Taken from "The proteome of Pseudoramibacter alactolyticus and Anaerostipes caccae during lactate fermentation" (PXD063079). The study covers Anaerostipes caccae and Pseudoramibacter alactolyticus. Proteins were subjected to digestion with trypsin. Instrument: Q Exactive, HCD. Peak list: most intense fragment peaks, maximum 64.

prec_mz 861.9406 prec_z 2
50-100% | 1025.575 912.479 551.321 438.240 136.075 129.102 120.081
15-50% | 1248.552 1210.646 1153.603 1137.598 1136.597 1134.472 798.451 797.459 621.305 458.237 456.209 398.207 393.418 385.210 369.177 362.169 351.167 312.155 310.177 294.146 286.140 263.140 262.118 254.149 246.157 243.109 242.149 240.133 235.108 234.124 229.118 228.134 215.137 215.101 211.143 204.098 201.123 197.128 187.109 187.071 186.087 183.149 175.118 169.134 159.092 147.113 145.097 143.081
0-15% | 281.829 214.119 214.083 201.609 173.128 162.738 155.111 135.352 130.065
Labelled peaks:
- 147.113: y1 +K
- 310.177: y2 +Y
- 438.240: y4 +GA
- 551.321: y5 +L
- 797.459: y7 +FV
- 912.479: y8 +D
- 1025.575: y9 +L
- 1210.646: y11 +GQ
- 312.155: b3 +[-17.0265]-QIS
- 369.177: b4 +G
- 456.209: b5 +S
- 129.102: y1-18
- 1136.597: y10-17
- 294.146: b3-18
- 351.167: b4-18
- 197.128: a2
- 173.128: IS-28 internal
- 186.087: GQ internal
- 201.123: IS internal
- 229.118: LD internal
- 235.108: AY internal
- 242.149: QL internal
- 243.109: GGQ internal
- 362.169: DFV internal
- 120.081: imm F
- 136.075: imm Y
- 1137.598: y10-17 isotope
Best hit: [-17.0265]-QISGSGGQLDFVLGAYK
Posterior probability: 99%
Modifications: cyclisation to pyroglutamate on the N-terminus
Monoisotopic mass: 1721.8625 Da
Precursor error: +2.4 ppm
Intensity explained: 57%
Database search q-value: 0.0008
Precursor neutral mass: 1721.867 Da
Residues the ladder does not order: Q1-S3, G7-Q8, F11-V12, G14-A15